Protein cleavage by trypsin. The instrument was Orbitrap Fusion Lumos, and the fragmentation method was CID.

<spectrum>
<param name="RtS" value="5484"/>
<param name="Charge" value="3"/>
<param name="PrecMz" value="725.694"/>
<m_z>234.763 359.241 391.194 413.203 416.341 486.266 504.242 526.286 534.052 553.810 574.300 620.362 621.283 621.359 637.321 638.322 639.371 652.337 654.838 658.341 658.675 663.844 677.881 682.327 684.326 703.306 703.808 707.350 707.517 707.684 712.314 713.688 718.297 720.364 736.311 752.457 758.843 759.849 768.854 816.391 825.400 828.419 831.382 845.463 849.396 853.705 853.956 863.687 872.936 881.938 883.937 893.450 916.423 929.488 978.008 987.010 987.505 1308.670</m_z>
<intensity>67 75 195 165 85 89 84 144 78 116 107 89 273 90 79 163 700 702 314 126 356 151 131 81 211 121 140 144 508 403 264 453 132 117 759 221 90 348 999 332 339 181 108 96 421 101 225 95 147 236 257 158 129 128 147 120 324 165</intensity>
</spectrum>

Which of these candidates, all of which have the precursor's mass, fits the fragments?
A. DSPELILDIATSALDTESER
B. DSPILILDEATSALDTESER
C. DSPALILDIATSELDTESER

(B)
Compare the matched b and y ions: 6 for A, 14 for B and 5 for C.

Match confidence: 99%
Annotation: y3 391.194 | b4 413.203 | y9++ 504.242 | b5 526.286 | y5 621.283 | b6-H2O 621.359 | b6 639.371 | y18+++ 658.341 | y13-H2O++ 703.306 | y13-NH3++ 703.808 | y13++ 712.314 | y6-H2O 718.297 | y6 736.311 | b7 752.457 | y14-H2O++ 759.849 | y14++ 768.854 | y15-H2O++ 816.391 | y15++ 825.400 | y7-H2O 831.382 | y7 849.396 | y16-H2O++ 872.936 | y16++ 881.938 | y17-H2O++ 929.488 | y18-H2O++ 978.008 | y18++ 987.010 | b13-H2O 1308.670